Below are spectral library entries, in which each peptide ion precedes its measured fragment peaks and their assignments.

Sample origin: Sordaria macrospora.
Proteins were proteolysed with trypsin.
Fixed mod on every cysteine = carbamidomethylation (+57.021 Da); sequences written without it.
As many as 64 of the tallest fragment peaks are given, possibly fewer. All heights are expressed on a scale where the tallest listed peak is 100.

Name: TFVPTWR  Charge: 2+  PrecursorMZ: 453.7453
69.070	2	?
72.081	40	imm(V)
74.061	4	a_1
75.027	3	?
84.045	2	?
84.081	2	?
86.097	60	?
87.056	9	?
88.040	5	?
101.071	2	?
120.081	12	imm(F)
129.102	4	?
139.123	14	?
147.041	4	?
149.027	2	?
157.134	11	?
159.091	2	imm(W)
166.053	37	?
169.097	2	?
173.128	4	?
175.118	19	y_1
177.102	2	?
185.129	4	?
186.088	5	?
187.107	43	?
190.097	2	?
198.635	2	?
201.123	2	?
215.103	12	?
221.128	100	a_2
242.196	4	?
244.093	4	?
249.123	65	b_2
270.193	15	?
279.137	21	?
280.152	16	y_4(2+)
305.161	8	?
315.129	9	?
315.178	5	?
322.187	9	?
343.163	3	?
348.183	2	?
361.196	2	y_2
369.174	2	?
370.687	2	?
397.169	2	?
414.198	7	?
424.266	6	?
435.272	14	?
462.245	4	y_3
506.308	56	?
515.267	3	?
529.226	7	?
538.315	8	?
541.287	4	y_4-18
542.272	6	y_4-17
559.298	87	y_4
619.394	10	?
653.333	11	?
658.369	24	y_5
706.421	3	?
722.352	10	?
740.371	10	?
947.495	5	?
Match confidence: 0.99